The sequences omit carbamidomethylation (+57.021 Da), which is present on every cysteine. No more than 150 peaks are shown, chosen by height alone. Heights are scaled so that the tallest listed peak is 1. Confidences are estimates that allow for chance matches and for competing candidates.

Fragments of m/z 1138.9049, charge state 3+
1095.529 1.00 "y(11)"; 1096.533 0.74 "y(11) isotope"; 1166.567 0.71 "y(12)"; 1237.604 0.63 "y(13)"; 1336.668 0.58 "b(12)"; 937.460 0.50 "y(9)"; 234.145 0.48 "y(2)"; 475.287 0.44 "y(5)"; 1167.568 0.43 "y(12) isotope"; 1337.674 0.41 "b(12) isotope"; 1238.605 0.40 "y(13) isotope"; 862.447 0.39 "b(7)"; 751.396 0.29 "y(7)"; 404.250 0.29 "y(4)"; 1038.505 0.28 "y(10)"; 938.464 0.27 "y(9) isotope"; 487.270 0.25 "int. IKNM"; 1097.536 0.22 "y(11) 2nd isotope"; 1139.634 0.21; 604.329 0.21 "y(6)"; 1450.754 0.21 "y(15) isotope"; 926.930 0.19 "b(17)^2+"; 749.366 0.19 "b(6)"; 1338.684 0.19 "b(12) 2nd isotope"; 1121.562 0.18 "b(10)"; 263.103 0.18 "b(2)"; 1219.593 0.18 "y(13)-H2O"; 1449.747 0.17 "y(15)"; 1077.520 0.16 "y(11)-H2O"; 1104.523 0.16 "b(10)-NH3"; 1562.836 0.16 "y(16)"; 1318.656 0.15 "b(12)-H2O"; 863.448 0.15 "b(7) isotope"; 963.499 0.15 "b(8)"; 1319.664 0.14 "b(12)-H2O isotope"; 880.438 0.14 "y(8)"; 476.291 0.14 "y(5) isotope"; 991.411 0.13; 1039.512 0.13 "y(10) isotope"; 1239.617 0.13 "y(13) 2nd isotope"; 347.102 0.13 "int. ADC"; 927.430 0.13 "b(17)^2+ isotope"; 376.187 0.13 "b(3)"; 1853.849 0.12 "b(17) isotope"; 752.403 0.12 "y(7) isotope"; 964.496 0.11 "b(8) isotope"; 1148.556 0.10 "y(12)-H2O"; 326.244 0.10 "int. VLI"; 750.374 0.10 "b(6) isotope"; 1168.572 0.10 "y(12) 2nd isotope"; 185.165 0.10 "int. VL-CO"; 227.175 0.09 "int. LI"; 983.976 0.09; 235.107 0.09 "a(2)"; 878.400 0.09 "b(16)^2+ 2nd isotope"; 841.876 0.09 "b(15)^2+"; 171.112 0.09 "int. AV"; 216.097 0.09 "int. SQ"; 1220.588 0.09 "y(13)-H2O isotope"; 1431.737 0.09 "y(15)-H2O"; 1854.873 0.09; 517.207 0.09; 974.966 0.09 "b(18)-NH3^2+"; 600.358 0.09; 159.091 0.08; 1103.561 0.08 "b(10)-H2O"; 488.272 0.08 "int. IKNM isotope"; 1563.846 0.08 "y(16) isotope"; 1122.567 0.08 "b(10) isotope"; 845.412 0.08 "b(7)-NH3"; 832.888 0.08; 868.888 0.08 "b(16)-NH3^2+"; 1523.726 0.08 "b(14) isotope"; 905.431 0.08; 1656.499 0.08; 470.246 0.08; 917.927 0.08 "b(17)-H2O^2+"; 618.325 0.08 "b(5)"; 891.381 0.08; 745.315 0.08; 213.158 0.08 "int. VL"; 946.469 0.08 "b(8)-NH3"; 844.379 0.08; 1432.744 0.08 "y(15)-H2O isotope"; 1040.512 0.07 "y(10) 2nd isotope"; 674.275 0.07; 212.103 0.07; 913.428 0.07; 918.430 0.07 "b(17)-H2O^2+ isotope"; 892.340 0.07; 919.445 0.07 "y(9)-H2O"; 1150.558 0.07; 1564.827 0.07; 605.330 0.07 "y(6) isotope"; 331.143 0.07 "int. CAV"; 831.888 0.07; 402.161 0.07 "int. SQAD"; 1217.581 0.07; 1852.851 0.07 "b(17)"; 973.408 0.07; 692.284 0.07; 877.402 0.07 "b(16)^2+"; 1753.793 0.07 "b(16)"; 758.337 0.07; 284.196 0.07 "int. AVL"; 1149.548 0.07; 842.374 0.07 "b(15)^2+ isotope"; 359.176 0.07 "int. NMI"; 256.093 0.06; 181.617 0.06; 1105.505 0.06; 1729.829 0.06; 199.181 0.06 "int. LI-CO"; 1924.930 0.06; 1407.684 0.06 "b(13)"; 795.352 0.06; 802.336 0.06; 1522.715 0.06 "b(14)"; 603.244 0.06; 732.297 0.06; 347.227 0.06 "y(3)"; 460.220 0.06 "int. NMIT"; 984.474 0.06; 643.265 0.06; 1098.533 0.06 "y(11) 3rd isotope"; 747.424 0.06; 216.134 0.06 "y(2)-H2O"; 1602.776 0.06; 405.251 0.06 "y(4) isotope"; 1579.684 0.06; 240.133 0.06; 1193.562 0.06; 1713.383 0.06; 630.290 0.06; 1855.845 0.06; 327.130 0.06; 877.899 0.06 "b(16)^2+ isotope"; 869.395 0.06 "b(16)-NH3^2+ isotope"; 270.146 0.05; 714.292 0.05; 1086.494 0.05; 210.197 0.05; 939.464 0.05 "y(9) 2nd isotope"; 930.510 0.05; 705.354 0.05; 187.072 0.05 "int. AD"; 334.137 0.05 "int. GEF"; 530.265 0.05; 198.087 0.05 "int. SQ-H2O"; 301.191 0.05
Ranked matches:
#1 DFIKNMITGTSQADCAVLIVAAGTGEFEAGISK (99%)
PTMs: only the fixed ones
Monoisotopic mass: 3413.6847 Da
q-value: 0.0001
Observed mass: 3413.693 Da

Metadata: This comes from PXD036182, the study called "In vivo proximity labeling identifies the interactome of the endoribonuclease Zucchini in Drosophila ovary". Species: Drosophila melanogaster. Recorded for this sample: material: ovary; genotype: transgenic Zucchini-TurboID; treatment: bait: Zucchini-TurboID; extract: streptavidin-enriched biotinylated peptides. Digestion enzyme: trypsin. Mass spectrometer Orbitrap Eclipse, fragmentation HCD.